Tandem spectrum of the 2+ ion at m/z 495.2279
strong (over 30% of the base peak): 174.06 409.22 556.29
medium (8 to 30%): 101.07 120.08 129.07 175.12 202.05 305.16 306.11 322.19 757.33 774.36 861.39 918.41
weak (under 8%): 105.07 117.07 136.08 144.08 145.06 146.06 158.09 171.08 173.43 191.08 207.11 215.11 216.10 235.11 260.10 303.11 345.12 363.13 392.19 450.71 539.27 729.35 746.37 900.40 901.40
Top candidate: AGSW[+31.9898]FSFR (strong, 90%)
Mods: dioxidation on W4
Chemical formula: C46H60N12O13
Precursor error: +1.0 ppm
Intensity explained: 78%
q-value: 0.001
Protein: Protein RecA (recA, Q8RFY0)
Location: 301-308
Measured neutral mass: 988.441 Da
Matched peaks:
y1 175.12
y2 322.19
y3 409.22
y4 556.29
y5 774.36
y6 861.39
y7 918.41
b2 129.07
b3 216.10
y1-NH3 158.09
y2-NH3 305.16
y3-NH3 392.19
y5-NH3 757.33
y7-H2O 900.40
y7-H2O++ 450.71
a2 101.07
int GS-CO 117.07
int GS 145.06
int FS-CO 207.11
int FS 235.11
int SW[+31.9898] 306.11
int GSW[+31.9898]-H2O 345.12
int GSW[+31.9898] 363.13
Imm-F 120.08
y7-H2O isotope 901.40

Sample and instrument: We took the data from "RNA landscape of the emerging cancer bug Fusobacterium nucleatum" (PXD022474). Species: Fusobacterium nucleatum subsp. nucleatum ATCC 23726. The study maps the RNA landscape of Fusobacterium nucleatum and tests the regulatory sRNA FoxI by proteomics. Total protein or outer membrane fractions were analysed from bacteria carrying an empty vector, a FoxI overexpression plasmid, or a plasmid expressing the mutant FoxI-3C, with a gel region of interest analysed. Sample conditions: strain: ATCC 23726. Digestion of the proteins employed trypsin. Setup: Orbitrap Fusion, HCD.